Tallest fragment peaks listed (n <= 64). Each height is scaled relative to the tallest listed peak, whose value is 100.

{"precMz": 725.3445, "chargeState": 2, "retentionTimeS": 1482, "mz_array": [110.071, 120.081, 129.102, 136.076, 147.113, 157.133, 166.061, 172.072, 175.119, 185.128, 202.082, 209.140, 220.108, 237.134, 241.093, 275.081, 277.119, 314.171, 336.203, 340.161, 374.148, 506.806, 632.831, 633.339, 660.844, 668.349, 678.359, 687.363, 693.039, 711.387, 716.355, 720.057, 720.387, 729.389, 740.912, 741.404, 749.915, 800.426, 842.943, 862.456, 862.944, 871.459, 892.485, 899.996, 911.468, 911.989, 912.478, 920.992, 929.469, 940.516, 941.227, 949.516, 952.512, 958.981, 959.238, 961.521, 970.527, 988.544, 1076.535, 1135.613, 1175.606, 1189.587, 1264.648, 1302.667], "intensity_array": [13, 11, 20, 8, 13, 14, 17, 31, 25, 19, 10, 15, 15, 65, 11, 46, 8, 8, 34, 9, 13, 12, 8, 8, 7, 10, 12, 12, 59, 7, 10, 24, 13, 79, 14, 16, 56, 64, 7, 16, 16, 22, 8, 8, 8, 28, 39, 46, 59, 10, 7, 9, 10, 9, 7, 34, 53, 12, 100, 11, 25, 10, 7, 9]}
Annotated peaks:
ion	m/z
imm(F)	120.081
b2	172.072
y1	175.119
b3	275.081
b4	374.148
y6	729.389
y7	800.426
y8	929.469
y9	1076.535
y10	1175.606
Candidate: NGCVFEAPVQTER
ID confidence: 99%
Calculated mass: 1448.6718 Da | Mass error: +1.8 ppm | Explained intensity: 33% | Bond coverage: 7 of 12 | From protein: Transcriptional regulator, AsnC family (Amuc_1770, B2UMN2) | Location: 144-156 | Organism: Akkermansia muciniphila | Order not shown by the fragments: N1-G2, P8-E12
Another precursor seems to contribute: LAEFEESRNLLK [z=2] - y1 147.113, b2 185.128, b3 314.171, y8 988.544, y9 1135.613, b10 1189.587, y10 1264.648, b11 1302.667

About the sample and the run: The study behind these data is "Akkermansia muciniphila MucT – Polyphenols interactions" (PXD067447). Organism(s): Akkermansia muciniphila ATCC BAA-835. The proteins underwent trypsin digestion. Mass spectrometer: Orbitrap Exploris 480. Fragmentation method: HCD.